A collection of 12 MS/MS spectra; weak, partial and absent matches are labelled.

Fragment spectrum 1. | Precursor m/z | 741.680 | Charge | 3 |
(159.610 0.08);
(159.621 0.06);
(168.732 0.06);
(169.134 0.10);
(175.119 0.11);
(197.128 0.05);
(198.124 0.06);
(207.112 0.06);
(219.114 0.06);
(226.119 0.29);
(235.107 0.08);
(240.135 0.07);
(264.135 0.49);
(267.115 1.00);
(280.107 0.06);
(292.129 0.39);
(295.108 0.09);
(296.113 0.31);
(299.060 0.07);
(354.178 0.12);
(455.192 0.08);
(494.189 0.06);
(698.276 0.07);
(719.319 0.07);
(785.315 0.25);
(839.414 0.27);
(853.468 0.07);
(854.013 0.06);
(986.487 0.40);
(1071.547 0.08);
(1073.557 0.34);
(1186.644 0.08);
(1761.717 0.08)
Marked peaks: 264.135 [a2+], 292.129 [b2+], 354.178 [internal PQQ], 455.192 [b3+], 494.189 [internal YENS], 698.276 [b5+], 785.315 [b6+], 839.414 [y7+], 986.487 [y8+]
Top hit: [Carbamidomethyl]-AYYENSPQQVFSTEFEVK (about even)

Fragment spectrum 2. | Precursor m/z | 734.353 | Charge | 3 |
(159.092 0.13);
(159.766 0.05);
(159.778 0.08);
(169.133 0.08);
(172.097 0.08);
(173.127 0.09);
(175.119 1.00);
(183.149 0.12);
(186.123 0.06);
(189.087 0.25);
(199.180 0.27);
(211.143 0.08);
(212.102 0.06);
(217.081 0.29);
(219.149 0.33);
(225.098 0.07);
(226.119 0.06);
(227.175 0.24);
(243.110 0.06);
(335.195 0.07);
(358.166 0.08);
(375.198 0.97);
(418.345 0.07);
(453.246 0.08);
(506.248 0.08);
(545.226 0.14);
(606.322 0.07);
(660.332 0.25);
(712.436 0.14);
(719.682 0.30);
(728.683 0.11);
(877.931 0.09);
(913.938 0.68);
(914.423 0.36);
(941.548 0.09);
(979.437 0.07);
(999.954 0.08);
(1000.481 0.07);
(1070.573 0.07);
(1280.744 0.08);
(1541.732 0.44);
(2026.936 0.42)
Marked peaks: none made
Top hit: no peptide assigned

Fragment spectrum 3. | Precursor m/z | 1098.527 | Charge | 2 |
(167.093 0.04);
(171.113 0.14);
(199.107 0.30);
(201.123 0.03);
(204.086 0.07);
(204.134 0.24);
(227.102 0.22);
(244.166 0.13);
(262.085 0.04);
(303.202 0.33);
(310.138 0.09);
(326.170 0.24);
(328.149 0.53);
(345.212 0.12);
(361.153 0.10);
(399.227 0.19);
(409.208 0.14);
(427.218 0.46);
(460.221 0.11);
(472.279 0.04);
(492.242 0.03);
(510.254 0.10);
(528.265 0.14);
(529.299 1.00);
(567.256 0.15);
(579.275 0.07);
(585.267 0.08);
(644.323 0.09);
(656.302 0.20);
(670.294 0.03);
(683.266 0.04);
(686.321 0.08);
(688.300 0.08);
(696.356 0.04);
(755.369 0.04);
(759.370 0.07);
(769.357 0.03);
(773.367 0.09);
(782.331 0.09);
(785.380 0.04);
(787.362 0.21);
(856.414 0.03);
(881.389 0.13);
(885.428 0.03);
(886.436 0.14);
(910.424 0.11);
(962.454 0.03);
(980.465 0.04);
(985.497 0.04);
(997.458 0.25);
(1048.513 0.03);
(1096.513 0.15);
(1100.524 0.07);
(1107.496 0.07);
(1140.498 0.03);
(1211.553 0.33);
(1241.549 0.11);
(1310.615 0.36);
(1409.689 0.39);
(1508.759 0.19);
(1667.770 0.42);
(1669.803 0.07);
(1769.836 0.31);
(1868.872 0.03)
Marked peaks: none made
Top hit: no peptide assigned

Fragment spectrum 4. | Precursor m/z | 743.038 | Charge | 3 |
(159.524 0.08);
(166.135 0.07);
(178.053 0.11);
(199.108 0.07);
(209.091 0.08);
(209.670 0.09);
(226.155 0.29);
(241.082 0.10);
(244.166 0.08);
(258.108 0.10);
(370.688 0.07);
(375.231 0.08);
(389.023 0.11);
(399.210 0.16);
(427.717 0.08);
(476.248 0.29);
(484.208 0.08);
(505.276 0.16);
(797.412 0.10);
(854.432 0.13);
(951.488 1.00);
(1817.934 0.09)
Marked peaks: 199.108 [a2+], 209.091 [b2-H2O+], 226.155 [y2-H2O+], 244.166 [y2+], 258.108 [internal EQ], 399.210 [y9++], 427.717 [y10++], 476.248 [y11++], 505.276 [b5-H2O+], 797.412 [y9+], 854.432 [y10+], 951.488 [y11+]
Top hit: EPPKAPEQEQAAPGPAAGGEAPK (about even)

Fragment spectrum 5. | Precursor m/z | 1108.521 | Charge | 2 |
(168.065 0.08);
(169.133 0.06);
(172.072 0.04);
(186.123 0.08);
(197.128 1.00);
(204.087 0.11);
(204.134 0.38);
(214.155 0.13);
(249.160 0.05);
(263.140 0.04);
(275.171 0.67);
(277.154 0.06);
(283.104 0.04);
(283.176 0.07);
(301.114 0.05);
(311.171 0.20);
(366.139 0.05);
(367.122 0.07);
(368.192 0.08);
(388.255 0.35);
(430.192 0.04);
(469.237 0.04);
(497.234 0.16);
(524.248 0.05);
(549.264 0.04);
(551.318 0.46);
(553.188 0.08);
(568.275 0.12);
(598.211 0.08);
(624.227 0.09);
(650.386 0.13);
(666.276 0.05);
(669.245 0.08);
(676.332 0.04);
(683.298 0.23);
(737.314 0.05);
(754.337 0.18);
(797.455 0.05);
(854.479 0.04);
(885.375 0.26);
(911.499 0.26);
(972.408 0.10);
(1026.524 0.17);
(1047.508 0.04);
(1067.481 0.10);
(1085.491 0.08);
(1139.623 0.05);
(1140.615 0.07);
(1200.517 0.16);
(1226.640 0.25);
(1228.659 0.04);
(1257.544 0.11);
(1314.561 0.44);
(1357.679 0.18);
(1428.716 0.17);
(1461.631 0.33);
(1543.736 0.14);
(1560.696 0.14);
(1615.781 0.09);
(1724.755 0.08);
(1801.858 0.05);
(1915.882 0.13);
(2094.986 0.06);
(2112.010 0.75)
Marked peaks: 186.123 [y2-H2O+], 204.134 [y2+], 885.375 [b8+], 972.408 [b9+], 1067.481 [b10-H2O+], 1085.491 [b10+]
Top hit: TDLMGFGYSLPDQNKGNNGGK selected as M+3 (about even)

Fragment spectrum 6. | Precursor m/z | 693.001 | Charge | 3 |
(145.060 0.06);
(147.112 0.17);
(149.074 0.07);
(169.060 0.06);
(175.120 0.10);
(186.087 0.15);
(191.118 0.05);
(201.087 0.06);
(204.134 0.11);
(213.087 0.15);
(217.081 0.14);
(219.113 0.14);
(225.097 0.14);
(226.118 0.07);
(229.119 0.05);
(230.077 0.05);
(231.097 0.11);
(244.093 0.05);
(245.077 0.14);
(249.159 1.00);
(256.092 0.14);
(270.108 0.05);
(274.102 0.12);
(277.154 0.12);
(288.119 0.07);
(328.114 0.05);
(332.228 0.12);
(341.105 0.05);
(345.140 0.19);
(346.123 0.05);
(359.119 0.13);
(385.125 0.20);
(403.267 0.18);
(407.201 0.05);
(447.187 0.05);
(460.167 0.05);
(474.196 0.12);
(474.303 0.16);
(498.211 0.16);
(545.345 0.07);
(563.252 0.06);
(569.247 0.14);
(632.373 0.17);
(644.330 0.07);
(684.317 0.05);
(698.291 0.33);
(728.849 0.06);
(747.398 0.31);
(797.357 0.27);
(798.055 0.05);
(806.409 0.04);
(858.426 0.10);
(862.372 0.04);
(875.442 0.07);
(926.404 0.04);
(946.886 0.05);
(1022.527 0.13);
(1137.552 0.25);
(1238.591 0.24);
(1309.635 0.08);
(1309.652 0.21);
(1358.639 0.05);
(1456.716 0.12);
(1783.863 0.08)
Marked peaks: 145.060 [internal GS], 147.112 [y1+], 191.118 [internal AF-CO], 201.087 [internal EA], 217.081 [internal SE], 219.113 [internal AF], 244.093 [internal QD], 249.159 [a2+], 256.092 [internal GSE-H2O], 270.108 [internal SEA-H2O], 274.102 [internal GSE], 277.154 [b2+], 288.119 [internal SEA], 332.228 [y2+], 345.140 [internal GSEA], 403.267 [y3+], 474.303 [y4+], 545.345 [y5+], 632.373 [y6+], 728.849 [y13++], 747.398 [y7+], 858.426 [y8-NH3+], 1022.527 [y9+], 1137.552 [y10+], 1238.591 [y11+], 1309.635 [y12+], 1456.716 [y13+]
Top hit: LYGSEAFATDFQDSAAAK[Carbamidomethyl]K (more likely than not); alternatively LYGSEAFATDFQDSAAAKK[Carbamidomethyl] (less likely)

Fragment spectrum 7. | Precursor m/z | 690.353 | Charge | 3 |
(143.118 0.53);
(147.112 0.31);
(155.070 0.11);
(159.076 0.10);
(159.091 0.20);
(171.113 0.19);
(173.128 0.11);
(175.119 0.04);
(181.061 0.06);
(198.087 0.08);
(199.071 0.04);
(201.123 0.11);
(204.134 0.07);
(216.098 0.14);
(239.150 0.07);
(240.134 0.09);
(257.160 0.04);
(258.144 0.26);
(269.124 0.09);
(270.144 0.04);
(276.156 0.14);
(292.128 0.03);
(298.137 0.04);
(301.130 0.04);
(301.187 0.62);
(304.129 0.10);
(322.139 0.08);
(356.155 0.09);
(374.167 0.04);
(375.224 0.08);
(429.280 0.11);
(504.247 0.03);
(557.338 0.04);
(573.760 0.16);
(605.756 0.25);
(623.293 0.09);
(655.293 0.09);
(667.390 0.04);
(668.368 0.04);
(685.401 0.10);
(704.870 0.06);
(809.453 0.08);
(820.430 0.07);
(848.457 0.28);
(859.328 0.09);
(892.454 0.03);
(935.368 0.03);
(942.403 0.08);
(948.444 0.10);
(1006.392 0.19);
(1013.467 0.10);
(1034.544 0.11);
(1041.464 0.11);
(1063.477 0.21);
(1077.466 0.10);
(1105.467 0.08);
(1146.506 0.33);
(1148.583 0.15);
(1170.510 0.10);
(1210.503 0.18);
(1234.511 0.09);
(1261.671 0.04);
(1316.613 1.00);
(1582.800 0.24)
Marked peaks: 147.112 [y1+], 159.076 [b2+], 159.091 [imm W], 204.134 [y2+], 269.124 [b3-H2O+], 301.187 [y3+], 356.155 [b4-H2O+], 374.167 [b4+], 429.280 [y4+], 557.338 [y5+], 668.368 [y6-NH3+], 685.401 [y6+], 704.870 [y11++], 848.457 [y7+], 1034.544 [y8+], 1582.800 [y13+]
Top hit: ASQSISSW[Trp->Kynurenin]LAWYQQKPGK (highly likely)
Modifications: oxidation to kynurenine on W8
Calculated monoisotopic mass: 2068.0378 Da
Bond coverage: 12 of 17
Protein match: Immunoglobulin kappa variable 1-5 (IGKV1-5, P01602)
Location: 47-64
Protein's organism: Homo sapiens

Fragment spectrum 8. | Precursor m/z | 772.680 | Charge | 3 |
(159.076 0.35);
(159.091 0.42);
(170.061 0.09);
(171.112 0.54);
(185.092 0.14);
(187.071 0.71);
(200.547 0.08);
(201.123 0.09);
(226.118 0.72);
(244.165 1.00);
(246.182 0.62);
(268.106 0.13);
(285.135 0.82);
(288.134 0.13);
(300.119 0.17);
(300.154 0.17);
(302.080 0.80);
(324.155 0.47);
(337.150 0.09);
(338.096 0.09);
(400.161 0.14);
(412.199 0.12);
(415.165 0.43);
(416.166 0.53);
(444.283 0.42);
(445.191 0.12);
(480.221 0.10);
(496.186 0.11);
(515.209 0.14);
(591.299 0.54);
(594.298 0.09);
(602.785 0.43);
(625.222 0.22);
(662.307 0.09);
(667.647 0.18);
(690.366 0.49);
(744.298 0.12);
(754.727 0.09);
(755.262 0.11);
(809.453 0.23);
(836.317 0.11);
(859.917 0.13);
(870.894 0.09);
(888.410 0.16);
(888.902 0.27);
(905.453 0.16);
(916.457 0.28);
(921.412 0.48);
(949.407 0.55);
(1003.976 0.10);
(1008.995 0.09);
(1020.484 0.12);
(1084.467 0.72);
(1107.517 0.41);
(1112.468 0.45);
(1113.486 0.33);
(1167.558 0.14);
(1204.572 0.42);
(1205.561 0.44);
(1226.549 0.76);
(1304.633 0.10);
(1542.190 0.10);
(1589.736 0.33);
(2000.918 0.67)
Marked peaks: none made
Top hit: no confident match

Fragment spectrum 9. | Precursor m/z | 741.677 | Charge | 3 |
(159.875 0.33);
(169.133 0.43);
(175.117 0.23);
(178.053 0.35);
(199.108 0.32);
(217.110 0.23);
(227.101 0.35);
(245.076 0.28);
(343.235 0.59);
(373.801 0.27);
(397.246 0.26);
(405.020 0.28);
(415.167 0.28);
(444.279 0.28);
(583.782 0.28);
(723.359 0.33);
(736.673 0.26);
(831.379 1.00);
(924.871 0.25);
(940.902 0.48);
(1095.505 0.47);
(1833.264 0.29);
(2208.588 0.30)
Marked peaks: 343.235 [y3+], 583.782 [y10++], 831.379 [b7+], 940.902 [b16++], 1095.505 [y9+]
Top hit: NLREGTC[Carbamidomethyl]PEAPTDEC[Carbamidomethyl]KPVK with a sodium ion in place of a proton (+21.982 Da) (unlocalised) (about even)

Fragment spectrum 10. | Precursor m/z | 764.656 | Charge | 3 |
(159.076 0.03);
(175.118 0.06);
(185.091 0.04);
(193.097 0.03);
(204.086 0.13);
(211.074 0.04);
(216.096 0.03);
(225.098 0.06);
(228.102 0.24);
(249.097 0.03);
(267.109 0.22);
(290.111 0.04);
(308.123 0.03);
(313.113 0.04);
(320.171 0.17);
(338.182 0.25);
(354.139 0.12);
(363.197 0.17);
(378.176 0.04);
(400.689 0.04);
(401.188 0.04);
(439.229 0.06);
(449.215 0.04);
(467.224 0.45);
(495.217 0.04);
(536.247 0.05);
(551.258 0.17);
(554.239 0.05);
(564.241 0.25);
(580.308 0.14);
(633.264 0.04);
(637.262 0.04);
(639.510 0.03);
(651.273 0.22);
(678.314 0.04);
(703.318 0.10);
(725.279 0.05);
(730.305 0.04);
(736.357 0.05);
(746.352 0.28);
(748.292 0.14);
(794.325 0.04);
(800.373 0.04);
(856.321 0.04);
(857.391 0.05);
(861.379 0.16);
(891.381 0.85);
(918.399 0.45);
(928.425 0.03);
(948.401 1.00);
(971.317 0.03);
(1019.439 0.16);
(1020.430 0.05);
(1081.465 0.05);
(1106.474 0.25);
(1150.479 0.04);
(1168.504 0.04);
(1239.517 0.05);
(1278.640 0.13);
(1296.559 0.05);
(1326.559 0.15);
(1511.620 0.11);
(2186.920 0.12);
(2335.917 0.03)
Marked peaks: none made
Top hit: none found

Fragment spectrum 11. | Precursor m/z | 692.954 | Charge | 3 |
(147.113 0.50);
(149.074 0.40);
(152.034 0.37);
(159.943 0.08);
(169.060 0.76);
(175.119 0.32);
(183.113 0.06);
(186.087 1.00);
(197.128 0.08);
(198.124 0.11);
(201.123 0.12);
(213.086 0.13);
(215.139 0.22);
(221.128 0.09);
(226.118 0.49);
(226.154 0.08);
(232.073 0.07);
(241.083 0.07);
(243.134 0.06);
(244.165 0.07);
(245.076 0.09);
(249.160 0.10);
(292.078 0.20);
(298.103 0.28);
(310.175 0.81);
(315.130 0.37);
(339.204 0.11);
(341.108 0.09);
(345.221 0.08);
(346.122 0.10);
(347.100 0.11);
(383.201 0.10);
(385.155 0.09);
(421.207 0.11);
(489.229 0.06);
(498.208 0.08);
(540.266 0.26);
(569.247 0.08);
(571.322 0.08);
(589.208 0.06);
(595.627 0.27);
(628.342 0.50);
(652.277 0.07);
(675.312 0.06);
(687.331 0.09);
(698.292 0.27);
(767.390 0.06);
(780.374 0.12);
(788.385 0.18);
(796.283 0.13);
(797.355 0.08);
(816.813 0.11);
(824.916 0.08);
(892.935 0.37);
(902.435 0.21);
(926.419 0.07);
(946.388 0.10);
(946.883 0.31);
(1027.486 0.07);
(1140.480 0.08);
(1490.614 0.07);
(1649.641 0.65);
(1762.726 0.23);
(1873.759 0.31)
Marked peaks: 147.113 [y1+], 169.060 [b2-NH3+], 186.087 [b2+], 215.139 [internal EL-CO], 232.073 [internal C[Carbamidomethyl]A], 243.134 [internal EL], 298.103 [b3-NH3+], 310.175 [y2+], 315.130 [b3+], 347.100 [internal C[Carbamidomethyl]AD], 421.207 [y3-H2O+], 540.266 [y4+], 652.277 [y10++], 687.331 [y5+], 788.385 [y6+], 816.813 [y13-NH3++], 946.388 [y15++], 1140.480 [y9+], 1649.641 [y13+], 1762.726 [y14+], 1873.759 [y15-H2O+]
Top hit: GQELC[Carbamidomethyl]ADYSENTFTEYK with a sodium ion in place of a proton (+21.982 Da) (unlocalised) (highly likely)

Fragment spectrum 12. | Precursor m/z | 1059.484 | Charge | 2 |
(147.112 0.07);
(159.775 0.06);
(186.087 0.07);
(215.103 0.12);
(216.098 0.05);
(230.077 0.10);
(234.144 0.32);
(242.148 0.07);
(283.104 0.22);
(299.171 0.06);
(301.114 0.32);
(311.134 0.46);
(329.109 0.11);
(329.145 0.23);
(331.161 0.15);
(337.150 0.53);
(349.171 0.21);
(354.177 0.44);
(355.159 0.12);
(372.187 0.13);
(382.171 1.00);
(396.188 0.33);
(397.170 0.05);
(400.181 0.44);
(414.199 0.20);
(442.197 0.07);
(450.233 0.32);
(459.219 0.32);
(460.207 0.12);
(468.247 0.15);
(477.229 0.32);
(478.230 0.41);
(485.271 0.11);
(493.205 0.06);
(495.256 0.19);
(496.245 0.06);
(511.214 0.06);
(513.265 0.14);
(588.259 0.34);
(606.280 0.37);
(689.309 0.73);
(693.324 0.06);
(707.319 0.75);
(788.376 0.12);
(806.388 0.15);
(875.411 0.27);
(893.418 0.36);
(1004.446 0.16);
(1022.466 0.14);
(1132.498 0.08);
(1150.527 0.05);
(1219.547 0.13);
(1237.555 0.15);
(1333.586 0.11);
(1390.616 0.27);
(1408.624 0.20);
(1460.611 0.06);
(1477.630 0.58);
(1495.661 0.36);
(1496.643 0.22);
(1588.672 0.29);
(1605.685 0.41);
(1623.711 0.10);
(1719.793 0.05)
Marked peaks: none made
Top hit: unknown

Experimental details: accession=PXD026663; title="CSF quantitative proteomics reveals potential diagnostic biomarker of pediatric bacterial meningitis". The sample was sourced from Homo sapiens. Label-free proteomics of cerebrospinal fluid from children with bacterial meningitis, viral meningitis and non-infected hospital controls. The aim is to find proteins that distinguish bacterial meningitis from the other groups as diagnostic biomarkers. Enzymatic digestion was performed using trypsin. What were the spectra measured on? Q Exactive. Charge deconvolution was applied to those fragments whose charge was readable.